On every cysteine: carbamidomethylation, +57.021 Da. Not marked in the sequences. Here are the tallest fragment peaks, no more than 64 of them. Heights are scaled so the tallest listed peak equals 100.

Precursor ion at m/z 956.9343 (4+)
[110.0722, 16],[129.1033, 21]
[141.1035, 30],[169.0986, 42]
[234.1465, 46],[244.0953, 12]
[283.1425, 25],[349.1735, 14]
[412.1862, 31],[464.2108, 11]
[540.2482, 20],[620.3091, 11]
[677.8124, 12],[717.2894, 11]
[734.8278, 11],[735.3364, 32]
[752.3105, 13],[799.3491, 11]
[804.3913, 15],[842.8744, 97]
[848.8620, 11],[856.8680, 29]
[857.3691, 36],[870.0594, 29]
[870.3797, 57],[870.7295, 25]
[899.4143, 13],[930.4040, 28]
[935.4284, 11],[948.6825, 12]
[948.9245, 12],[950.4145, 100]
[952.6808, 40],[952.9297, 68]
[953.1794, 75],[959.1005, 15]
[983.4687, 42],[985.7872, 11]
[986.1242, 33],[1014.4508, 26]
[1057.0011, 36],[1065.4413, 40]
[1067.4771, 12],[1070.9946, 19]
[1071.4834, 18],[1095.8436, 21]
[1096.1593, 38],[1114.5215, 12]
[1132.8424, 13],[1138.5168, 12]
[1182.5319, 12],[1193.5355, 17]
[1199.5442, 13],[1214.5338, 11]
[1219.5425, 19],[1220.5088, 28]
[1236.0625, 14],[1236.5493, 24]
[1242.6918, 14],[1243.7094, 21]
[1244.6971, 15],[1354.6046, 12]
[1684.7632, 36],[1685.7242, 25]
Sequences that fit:
- PANEQSQDFSIHNEDFPALPGSSYKDPTSSNDDSK [99%]
Mods: none | Intensity explained: 74% | Cleavages seen: 19 of 34 | Protein's organism: Homo sapiens
Explained peaks: y2 = 234.1465, y3 = 349.1735, y7 = 752.3105, y9 = 950.4145, y10 = 1065.4413, y11 = 1193.5355, y16 = 1684.7632, y16²⁺ = 842.8744, y17²⁺ = 899.4143, y19²⁺ = 983.4687, y20²⁺ = 1057.0011, y21²⁺ = 1114.5215, y23²⁺ = 1236.0625, y24³⁺ = 870.0594, y27³⁺ = 985.7872, y30³⁺ = 1095.8436, y31³⁺ = 1138.5168, y33³⁺ = 1219.5425, b2 = 169.0986, b3 = 283.1425, b4 = 412.1862, b5 = 540.2482, b12 = 1354.6046, b12²⁺ = 677.8124, b13²⁺ = 734.8278, b14²⁺ = 799.3491, b15²⁺ = 856.8680, b16²⁺ = 930.4040, b18²⁺ = 1014.4508, b19²⁺ = 1070.9946, b26³⁺ = 959.1005, y1-H2O = 129.1033, b11-H2O = 1199.5442, b22-H2O²⁺ = 1182.5319, a2 = 141.1035, precursor-NH3⁴⁺ = 952.6808, int. NE = 244.0953, int. PGSSYK = 620.3091, imm(H) = 110.0722, b15²⁺ iso1 = 857.3691, precursor-NH3⁴⁺ iso1 = 952.9297, precursor-NH3⁴⁺ iso2 = 953.1794, y27³⁺ iso1 = 986.1242

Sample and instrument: Species sampled: Homo sapiens. The proteins underwent trypsin digestion. Peptides were fragmented with HCD.